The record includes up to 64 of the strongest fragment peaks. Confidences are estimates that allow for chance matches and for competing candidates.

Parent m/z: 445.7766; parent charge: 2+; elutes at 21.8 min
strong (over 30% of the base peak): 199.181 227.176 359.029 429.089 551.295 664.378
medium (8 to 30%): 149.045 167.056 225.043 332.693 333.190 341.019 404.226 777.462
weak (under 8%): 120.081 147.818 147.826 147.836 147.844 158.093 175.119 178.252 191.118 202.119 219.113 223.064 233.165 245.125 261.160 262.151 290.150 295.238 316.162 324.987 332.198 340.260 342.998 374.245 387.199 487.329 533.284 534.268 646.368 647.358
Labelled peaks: no assignments
Best hit: no reliable match

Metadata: Sample from Homo sapiens. Sample conditions: material: blood plasma IgG; clinical group: healthy control. Digestion enzyme: trypsin. Fragmentation: HCD; instrument: Orbitrap Fusion Lumos.